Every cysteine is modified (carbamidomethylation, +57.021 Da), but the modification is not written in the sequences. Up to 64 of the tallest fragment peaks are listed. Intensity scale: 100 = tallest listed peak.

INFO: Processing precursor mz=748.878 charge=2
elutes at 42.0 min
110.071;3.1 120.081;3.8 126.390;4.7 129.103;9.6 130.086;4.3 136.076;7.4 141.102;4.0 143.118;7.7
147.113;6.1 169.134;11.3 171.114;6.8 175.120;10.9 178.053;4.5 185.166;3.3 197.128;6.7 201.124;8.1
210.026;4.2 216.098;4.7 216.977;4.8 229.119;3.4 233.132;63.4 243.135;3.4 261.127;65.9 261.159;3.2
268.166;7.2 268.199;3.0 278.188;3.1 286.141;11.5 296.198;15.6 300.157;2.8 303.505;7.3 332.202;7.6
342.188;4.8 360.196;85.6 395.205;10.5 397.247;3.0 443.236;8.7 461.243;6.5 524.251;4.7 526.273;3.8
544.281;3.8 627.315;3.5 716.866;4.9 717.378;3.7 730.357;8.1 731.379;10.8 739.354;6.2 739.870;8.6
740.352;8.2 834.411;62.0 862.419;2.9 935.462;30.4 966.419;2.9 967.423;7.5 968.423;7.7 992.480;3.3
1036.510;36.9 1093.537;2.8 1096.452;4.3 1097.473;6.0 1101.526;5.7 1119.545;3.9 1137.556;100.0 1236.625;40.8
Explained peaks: 175.120 y(1), 395.205 y(3), 524.251 y(4), 834.411 y(7), 935.462 y(8), 1036.510 y(9), 1137.556 y(10), 1236.625 y(11), 261.127 b(2), 360.196 b(3), 461.243 b(4), 1119.545 y(10)-H2O, 197.128 b(2)-CH4SO, 296.198 b(3)-CH4SO, 342.188 b(3)-H2O, 397.247 b(4)-CH4SO, 443.236 b(4)-H2O, 544.281 b(5)-H2O, 233.132 a(2), 332.202 a(3), 739.870 prec-H2O 2+, 201.124 internal VT, 229.119 internal VE, 286.141 internal VEG, 300.157 internal TTP, 136.076 imm Y
Hits:
1) M[Oxidation]LVTTTPNVEGYR: 0.99
PTMs: oxidation on M1; Chemical formula: C64H105N17O22S; Calculated monoisotopic mass: 1495.7341 Da; Bond coverage: 8 of 12; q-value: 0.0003; From protein: UPF0145 protein KB449_12085 (KB449_12085, A0ABT6TG73); Protein positions: 1-13; Precursor neutral mass: 1495.741 Da; Residues whose order the peaks leave open: M1-L2, P7-V9, G11-Y12

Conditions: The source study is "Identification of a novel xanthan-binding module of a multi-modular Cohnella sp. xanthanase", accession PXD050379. Source organism: Cohnella sp. The sample: strain: 56 VKM B-36720; genome: JAZDQE000000000; material: culture supernatant (secretome); extract: in-gel tryptic digest. The digesting enzyme was trypsin. The instrument in this experiment was Q Exactive HF; ions were fragmented by HCD.